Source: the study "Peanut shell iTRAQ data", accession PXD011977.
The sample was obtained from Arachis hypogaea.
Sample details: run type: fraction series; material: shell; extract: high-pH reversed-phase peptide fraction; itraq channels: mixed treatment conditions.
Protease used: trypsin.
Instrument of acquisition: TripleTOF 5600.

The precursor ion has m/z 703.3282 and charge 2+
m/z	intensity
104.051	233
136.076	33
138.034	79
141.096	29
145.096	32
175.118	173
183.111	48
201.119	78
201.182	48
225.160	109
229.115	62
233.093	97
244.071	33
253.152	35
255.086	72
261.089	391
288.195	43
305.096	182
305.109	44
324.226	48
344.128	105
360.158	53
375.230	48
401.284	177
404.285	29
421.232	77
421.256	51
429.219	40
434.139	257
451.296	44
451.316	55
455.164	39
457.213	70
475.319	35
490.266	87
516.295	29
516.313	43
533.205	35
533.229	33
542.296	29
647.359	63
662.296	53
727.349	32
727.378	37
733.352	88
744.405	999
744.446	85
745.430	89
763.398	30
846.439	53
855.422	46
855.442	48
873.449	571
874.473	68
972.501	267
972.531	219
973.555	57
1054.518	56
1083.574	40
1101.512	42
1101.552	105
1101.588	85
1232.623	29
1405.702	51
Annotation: 175.118 (y1), 401.284 (y3), 516.313 (y4), 647.359 (y5), 744.405 (y6), 873.449 (y7), 972.531 (y8), 1101.552 (y9), 1232.623 (y10), 305.096 (b2), 434.139 (b3), 533.205 (b4), 727.378 (y6-NH3), 855.442 (y7-H2O), 229.115 (EV internal), 233.093 (ME-CO internal), 261.089 (ME internal), 344.128 (PMD internal), 360.158 (MEV internal), 457.213 (VEPM internal), 104.051 (imm(M))
Peptide call: [Acetyl]-MMEVEPMDLLR (0.99)
PTMs: acetylation on the N-terminus; Elemental formula: C59H100N14O19S3; Bonds covered: 9 of 10; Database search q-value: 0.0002; Precursor neutral mass: 1404.642 Da; Order taken from the database: none